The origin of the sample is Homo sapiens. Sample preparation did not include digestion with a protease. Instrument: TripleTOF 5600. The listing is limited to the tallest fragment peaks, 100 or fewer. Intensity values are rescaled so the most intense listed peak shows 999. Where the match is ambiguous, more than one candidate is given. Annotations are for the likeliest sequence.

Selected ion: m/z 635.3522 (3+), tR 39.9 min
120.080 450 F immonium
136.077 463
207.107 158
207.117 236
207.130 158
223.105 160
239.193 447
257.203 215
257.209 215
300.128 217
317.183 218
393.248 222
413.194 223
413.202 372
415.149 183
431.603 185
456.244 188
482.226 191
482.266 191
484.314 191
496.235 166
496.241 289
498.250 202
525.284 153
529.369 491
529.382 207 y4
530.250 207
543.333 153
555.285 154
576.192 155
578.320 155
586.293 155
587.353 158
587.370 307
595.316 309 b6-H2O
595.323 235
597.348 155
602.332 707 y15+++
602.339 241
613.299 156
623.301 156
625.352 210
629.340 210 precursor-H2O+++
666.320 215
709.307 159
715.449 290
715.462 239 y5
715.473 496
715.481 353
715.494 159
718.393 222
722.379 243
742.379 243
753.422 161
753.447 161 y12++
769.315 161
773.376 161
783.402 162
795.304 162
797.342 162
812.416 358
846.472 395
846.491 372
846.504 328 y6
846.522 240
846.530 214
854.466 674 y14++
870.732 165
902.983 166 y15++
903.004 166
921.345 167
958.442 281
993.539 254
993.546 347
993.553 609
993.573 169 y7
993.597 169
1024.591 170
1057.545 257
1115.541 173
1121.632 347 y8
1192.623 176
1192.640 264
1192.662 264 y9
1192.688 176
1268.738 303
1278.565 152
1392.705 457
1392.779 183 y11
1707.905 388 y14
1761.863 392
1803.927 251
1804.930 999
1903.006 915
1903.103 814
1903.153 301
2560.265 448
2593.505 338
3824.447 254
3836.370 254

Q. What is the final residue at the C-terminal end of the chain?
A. K, that is, lysine.

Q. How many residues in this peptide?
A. It has 16 residues.

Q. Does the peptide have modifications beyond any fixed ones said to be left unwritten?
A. Nope.

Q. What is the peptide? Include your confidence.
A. VPSDITVAQFMWIIRK
Match probability: 99%
Competing matches: none